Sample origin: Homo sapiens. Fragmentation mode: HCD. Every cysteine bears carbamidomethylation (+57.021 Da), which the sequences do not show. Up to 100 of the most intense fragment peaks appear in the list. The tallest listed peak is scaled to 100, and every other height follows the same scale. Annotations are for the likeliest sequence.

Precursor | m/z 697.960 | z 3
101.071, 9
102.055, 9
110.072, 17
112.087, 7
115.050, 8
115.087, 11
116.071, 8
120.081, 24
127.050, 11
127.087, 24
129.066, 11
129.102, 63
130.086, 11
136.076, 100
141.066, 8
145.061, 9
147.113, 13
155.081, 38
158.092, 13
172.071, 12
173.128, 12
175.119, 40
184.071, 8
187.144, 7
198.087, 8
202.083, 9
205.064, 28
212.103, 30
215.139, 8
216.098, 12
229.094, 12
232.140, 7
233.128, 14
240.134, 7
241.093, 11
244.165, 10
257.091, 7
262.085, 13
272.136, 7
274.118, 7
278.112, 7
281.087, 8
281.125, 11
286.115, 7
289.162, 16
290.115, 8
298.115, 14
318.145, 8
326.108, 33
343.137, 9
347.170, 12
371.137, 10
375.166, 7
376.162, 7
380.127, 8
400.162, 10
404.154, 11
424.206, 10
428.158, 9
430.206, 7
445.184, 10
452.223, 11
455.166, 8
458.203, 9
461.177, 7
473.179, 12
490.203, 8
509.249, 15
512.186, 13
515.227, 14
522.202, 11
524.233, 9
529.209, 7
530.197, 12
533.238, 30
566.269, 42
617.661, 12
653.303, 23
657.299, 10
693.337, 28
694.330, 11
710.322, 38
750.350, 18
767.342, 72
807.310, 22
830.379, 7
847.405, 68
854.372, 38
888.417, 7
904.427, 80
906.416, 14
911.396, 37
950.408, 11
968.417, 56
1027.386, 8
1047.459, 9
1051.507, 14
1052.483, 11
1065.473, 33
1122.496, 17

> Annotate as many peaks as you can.
m/z 175.12: y1
m/z 232.14: y2
m/z 289.16: y3
m/z 452.22: y4
m/z 509.25: y5
m/z 566.27: y6
m/z 653.30: y7
m/z 710.32: y8
m/z 767.34: y9
m/z 854.37: y10
m/z 911.40: y11
m/z 968.42: y12
m/z 1065.47: y13
m/z 533.24: y13^2+
m/z 1122.50: y14
m/z 205.06: b2
m/z 262.09: b3
m/z 522.20: b5
m/z 807.31: b9
m/z 1027.39: b11
m/z 158.09: y1-17
m/z 272.14: y3-17
m/z 318.15: y7-18^2+
m/z 375.17: y9-18^2+
m/z 950.41: y12-18
m/z 1047.46: y13-18
m/z 524.23: y13-18^2+
m/z 141.07: b2-64
m/z 198.09: b3-64
m/z 458.20: b5-64
m/z 515.23: b6-64
m/z 115.05: int. GG
m/z 127.05: int. GS-18
m/z 127.09: int. GP-28
m/z 145.06: int. GS
m/z 155.08: int. GP
m/z 172.07: int. GN
m/z 184.07: int. GGS-18
m/z 202.08: int. GGS
m/z 212.10: int. GGP
m/z 229.09: int. GGN
m/z 278.11: int. NY
m/z 286.12: int. GGGN
m/z 112.09: R-17 immonium
m/z 136.08: Y immonium

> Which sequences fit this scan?
1) M[Oxidation]GGPYGGGNYGPGGSGGSGGYGGR | very high

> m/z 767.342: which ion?
The ion y9 gives the peak at m/z 767.342; it corresponds to the last 9 residues (GGSGGYGGR), charge 1+.

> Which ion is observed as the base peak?
m/z 136.076 is identified as Y immonium, representing the immonium ion of tyrosine.

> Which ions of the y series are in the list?
y1, y2, y3, y4, y5, y6, y7, y8, y9, y10, y11, y12, y13 and y14.